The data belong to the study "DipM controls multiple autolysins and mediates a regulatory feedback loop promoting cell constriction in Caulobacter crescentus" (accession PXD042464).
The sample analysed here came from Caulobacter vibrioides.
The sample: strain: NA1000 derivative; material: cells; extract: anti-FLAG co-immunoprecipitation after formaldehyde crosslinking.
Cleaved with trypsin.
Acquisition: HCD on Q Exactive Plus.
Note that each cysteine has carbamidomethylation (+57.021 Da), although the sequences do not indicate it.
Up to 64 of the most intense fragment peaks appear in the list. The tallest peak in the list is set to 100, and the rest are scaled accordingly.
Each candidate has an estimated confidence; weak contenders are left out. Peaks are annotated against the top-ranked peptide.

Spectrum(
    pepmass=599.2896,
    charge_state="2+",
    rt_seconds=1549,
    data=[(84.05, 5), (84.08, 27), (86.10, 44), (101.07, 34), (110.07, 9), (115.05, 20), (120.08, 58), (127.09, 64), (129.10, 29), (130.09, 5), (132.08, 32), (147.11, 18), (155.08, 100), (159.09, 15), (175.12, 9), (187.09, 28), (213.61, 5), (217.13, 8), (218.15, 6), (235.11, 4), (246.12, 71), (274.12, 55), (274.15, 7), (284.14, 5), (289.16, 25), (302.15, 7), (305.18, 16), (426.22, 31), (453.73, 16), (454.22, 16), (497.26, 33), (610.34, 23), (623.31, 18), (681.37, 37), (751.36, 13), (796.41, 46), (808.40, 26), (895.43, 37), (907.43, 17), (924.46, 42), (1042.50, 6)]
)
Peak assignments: 175.12 -> y1+ +R; 289.16 -> y3+ +GG; 426.22 -> y4+ +H; 497.26 -> y5+ +A; 610.34 -> y6+ +L; 681.37 -> y7+ +A; 796.41 -> y8+ +D; 924.46 -> y9+ +Q; 274.12 -> b2+ +SW; 907.43 -> y9-NH3+; 453.73 -> y9-H2O++; 454.22 -> y9-NH3++; 246.12 -> a2+; 115.05 -> int GG; 84.05 -> imm. Q-NH3; 86.10 -> imm. L/I; 101.07 -> imm. Q; 110.07 -> imm. H; 159.09 -> imm. W
Leading candidate: SWQDALAHGGR (near certain)
Modifications: none
Monoisotopic mass: 1196.5687 Da
Explained intensity: 51%
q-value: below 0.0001
Neutral mass: 1196.565 Da
Order not shown by the fragments: S1-W2
Likely co-fragmented peptide: GPFSGGAGGGFSAK, 2+, precursor 598.79. Ions: 147.11 -> y1+; 155.08 -> b2+; 218.15 -> y2+; 302.15 -> b3+; 305.18 -> y3+; 623.31 -> y7+; 808.40 -> y10+; 895.43 -> y11+; 1042.50 -> y12+